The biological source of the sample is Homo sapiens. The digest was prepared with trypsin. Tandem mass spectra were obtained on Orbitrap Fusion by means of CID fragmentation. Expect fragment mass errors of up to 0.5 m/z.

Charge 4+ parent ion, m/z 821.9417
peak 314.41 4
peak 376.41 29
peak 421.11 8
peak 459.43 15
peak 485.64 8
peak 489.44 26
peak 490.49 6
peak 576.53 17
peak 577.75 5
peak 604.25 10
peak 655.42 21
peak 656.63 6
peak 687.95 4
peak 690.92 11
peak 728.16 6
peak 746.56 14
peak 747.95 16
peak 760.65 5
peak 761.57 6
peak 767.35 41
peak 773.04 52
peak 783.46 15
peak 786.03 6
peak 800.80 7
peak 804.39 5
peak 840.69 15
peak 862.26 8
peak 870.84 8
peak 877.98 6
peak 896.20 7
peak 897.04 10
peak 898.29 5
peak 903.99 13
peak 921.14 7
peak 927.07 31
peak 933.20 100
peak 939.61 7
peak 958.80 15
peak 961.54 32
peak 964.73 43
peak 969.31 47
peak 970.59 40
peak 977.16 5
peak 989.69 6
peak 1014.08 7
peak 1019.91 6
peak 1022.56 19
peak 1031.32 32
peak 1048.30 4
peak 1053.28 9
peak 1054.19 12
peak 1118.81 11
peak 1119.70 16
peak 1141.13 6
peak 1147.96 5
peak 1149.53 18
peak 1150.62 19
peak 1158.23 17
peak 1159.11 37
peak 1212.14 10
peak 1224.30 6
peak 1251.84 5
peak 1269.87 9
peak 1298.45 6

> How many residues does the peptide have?
The peptide is 25 residues long.

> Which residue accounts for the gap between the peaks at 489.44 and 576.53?
The distance between the peaks is 87.09, which fits the residue mass of serine (S), 87.03.

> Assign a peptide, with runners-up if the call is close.
(+229.16)-TQPVQGEPSAPK(+229.16)LEGQMGEDGNSIK(+229.16)
Est. probability: 99%

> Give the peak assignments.
y1 = 376.41; b2 = 459.43; b7++ = 485.64; y2 = 489.44; y2 isotope = 490.49; y3 = 576.53; b4 = 655.42; y15+++ = 687.95; y18+++ = 773.04; b5 = 783.46; b6 = 840.69; b15++ = 989.69; y15++ = 1031.32; b18++ = 1147.96; y18++ = 1159.11; b19++ = 1212.14; y20++ = 1251.84; b20++ = 1269.87; b21++ = 1298.45

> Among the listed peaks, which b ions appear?
b2, b4, b5, b6, b7, b15, b18, b19, b20 and b21.

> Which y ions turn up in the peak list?
y1, y2, y3, y15, y18 and y20.

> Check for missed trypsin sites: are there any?
Yes, 1; the enzyme did not cut after K12.